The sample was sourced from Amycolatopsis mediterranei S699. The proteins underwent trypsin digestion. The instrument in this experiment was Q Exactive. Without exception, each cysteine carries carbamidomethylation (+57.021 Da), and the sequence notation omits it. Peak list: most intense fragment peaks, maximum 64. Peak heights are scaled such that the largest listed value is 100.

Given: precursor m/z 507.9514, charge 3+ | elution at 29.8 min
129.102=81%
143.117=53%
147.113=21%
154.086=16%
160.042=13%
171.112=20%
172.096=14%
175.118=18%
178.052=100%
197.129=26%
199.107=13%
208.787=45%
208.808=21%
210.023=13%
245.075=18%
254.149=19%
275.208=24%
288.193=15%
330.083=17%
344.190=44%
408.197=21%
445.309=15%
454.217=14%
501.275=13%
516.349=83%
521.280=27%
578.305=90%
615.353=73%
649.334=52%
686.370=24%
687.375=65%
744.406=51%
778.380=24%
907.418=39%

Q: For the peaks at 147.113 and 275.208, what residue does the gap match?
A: Taking the difference yields 128.095, in agreement with lysine (K), residue mass 128.095.

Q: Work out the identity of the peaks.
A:
578.31: b7
516.35: y5
129.10: y1-H2O
649.33: b8
907.42: b10
521.28: b6
778.38: b9
275.21: y2
408.20: b5
147.11: y1
445.31: y4
454.22: b10++
501.28: y10++

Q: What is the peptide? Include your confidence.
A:
1) AHGAALGAEEVAAVKK (99%)